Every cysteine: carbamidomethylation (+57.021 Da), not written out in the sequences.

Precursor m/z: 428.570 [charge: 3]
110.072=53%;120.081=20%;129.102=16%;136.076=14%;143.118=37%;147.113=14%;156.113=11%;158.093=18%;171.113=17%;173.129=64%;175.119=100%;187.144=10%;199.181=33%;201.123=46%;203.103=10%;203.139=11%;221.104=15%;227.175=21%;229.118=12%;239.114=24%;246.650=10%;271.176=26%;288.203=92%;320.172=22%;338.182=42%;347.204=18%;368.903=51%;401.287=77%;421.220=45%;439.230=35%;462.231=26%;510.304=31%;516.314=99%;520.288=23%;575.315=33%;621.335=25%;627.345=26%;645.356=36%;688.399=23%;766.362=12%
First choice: SIHTVTEDILR
ID confidence: high
Modifications: none
Explained intensity: 70%
Bonds covered: 8 of 10
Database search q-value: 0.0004
Neutral mass: 1282.688 Da
Stretches of unproven order: S1-I2, V5-T6
Fragment matches: 110.072 is imm. H; 158.093 is y1-17; 173.129 is a2; 175.119 is y1; 199.181 is IL-28 internal; 201.123 is b2; 221.104 is HT-18 internal; 227.175 is IL internal; 229.118 is DI internal; 239.114 is HT internal; 271.176 is y2-17; 288.203 is y2; 338.182 is b3; 401.287 is y3; 421.220 is b4-18; 439.230 is b4; 516.314 is y4; 520.288 is b5-18; 621.335 is b6-18; 627.345 is y5-18; 645.356 is y5

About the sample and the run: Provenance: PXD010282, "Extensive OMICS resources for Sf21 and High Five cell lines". Species listed for the study: Spodoptera frugiperda and Trichoplusia ni. Conditions of this sample: strain: Sf21; material: cells; extract: tryptic peptides, high pH reversed-phase prefractionated; method: MaxQuant Andromeda peak list, HCD FTMS. Peptides were produced with trypsin as the protease. Note that fragments of known charge are reported as if singly charged.